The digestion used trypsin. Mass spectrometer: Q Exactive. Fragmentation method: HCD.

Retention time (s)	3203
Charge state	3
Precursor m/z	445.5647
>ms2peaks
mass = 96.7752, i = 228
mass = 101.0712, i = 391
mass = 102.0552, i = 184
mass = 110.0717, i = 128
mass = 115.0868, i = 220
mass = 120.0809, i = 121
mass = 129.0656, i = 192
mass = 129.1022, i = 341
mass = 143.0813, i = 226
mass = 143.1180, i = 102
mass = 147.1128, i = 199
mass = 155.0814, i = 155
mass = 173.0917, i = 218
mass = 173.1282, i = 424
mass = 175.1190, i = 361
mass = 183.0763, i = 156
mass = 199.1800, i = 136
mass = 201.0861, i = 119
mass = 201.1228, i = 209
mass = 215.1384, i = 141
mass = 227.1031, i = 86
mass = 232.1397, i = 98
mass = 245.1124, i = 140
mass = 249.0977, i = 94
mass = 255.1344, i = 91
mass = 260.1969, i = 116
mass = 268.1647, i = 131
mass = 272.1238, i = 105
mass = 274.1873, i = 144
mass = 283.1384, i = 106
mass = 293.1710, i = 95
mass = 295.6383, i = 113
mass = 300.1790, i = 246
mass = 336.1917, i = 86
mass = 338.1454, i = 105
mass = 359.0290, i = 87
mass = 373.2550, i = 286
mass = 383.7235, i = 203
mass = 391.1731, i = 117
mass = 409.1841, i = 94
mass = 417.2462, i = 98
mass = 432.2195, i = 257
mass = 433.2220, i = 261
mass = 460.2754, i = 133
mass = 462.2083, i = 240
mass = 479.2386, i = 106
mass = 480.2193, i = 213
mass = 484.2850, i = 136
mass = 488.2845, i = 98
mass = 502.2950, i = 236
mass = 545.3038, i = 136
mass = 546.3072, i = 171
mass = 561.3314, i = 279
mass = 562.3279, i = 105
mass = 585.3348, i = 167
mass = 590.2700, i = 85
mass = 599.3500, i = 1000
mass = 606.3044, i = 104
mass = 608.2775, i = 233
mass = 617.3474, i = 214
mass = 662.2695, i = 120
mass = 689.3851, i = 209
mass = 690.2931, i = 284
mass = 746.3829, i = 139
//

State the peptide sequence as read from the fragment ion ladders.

The precursor has m/z 445.5647 and charge 3+, which gives a neutral mass of 1333.672 Da.

The y series is read from the C-terminus and starts from water plus a proton (19.018):
y1 175.1190: +156.1012 = R
y2 274.1873: +99.0683 = V
y3 373.2550: +99.0677 = V
y4 502.2950: +129.0400 = E
y5 599.3500: +97.0550 = P
What remains between the final y ion and the whole peptide (MH+)? 735.33 = a gap of unknown composition

Reading from the N-terminal end, the b series starts at a proton (1.007):
b2 201.0861: +200.0788 = perhaps A + E (order unknown)
b3 338.1454: +137.0593 = H
b4 409.1841: +71.0387 = A
b5 480.2193: +71.0352 = A
b6 608.2775: +128.0582 = Q

b 608.2775 plus y 599.3500 differs from the neutral mass plus two protons by 128.06 = Q

From these steps alone: {200.0788}HAAQQPEVVR.

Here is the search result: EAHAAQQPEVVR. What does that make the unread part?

Gap 200.0788 -> EA (200.080)
The peptide's calculated mass is 1333.674 Da.

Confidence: very high
Marked peaks:
101.0712	Q immonium
102.0552	a1
110.0717	H immonium
173.0917	a2
175.1190	y1
183.0763	b2-H2O
201.0861	b2
274.1873	y2
295.6383	b6-H2O++
300.1790	y5++
338.1454	b3
373.2550	y3
391.1731	b4-H2O
409.1841	b4
462.2083	b5-H2O
480.2193	b5
484.2850	y4-H2O
502.2950	y4
590.2700	b6-H2O
599.3500	y5
608.2775	b6